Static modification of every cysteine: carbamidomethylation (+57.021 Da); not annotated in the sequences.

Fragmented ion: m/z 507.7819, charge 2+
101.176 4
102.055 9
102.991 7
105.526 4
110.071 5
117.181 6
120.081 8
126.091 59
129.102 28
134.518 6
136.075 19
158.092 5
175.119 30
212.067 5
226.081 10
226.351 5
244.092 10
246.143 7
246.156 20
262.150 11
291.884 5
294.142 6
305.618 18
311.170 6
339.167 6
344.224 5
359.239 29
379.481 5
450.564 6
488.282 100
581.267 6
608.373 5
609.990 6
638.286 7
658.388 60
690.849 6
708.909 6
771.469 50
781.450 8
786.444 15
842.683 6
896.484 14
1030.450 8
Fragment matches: a1+ (102.055); K(ac)-NH3 immonium (126.091); y1-NH3+ (158.092); y1+ (175.119); b2-H2O+ (226.081); b2+ (244.092); y2+ (246.156); b3-H2O+ (339.167); y3+ (359.239); y4+ (488.282); y5+ (658.388); y6+ (771.469)
Assignment: ENLK(ac)EIAR (0.99)
Modified residues: acetylation on K4
Elemental formula: C43H75N13O15
Error: -1.3 ppm
Matched intensity: 60%
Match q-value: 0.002
Taxon: Mus musculus

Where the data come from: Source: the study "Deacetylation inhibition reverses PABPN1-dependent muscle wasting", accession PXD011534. Organism(s): Mus musculus. The study asks how reduced PABPN1 levels cause muscle wasting by comparing proteome and acetylome of mouse muscles expressing shRNA against PABPN1 with control muscles. Acetylated peptides were enriched with anti-acetyl-lysine beads and analysed alongside total proteomes. Sample details: genotype: PABPN1 knockdown (shRNA); extract: acetyl-lysine peptide enrichment. The enzyme used for digestion was trypsin. Mass spectrometer used: Q Exactive.